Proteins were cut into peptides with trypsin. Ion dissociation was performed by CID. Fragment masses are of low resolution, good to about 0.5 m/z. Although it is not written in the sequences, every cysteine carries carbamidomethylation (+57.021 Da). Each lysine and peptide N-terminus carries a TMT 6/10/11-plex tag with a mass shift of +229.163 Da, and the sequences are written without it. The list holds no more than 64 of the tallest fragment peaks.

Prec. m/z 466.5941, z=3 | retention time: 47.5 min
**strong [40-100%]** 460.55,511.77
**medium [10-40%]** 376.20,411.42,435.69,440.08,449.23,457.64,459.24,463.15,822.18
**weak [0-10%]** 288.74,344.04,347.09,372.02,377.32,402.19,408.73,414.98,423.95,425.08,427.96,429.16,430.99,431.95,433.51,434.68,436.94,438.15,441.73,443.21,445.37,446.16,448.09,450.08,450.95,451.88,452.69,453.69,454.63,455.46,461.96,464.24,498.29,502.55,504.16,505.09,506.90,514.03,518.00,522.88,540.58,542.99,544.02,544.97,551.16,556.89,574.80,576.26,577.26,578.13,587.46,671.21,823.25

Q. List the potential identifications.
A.
1. NSFDELSK (confident)

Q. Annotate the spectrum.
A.
  376.20 y1
  463.15 y2
  576.26 y3
  578.13 b3
  822.18 b5
  411.42 b5++
  511.77 b7++
  459.24 b6-H2O++
  460.55 parent-H2O+++
  377.32 y1 iso1
  464.24 y2 iso1
  823.25 b5 iso1

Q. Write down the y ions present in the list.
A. y1, y2 and y3.